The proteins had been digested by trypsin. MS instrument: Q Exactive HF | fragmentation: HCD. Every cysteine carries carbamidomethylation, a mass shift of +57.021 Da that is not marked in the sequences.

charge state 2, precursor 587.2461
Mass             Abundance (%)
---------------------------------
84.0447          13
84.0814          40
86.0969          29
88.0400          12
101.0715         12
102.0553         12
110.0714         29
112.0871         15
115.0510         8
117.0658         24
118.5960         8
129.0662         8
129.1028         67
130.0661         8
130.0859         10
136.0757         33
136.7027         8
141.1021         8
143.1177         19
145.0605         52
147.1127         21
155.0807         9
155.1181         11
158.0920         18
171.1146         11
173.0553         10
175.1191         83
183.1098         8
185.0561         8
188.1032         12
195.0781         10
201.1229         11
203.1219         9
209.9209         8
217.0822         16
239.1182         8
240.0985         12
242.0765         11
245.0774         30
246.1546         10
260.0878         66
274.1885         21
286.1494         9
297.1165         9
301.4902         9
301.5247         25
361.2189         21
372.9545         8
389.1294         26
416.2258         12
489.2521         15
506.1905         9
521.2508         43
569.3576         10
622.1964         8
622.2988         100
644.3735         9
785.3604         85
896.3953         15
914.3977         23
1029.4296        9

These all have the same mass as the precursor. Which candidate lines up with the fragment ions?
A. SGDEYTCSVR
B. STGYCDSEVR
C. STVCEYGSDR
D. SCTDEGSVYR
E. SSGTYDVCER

A, which is SGDEYTCSVR. Series b and y, matched ions: 11 for A, 2 for B, 1 for C, 1 for D and 1 for E.

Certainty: very strong, 99%
Ion assignments:
imm E-H2O 84.0447
imm D 88.0400
imm E 102.0553
imm R-NH3 112.0871
a(2)+ 117.0658
imm Y 136.0757
b(2)+ 145.0605
y(1)-NH3+ 158.0920
internal GD 173.0553
y(1)+ 175.1191
internal DE-CO 217.0822
b(3)-H2O+ 242.0765
internal DE 245.0774
b(3)+ 260.0878
y(2)+ 274.1885
y(3)+ 361.2189
b(4)+ 389.1294
y(4)+ 521.2508
y(5)+ 622.2988
y(6)+ 785.3604
y(7)-H2O+ 896.3953
y(7)+ 914.3977
y(8)+ 1029.4296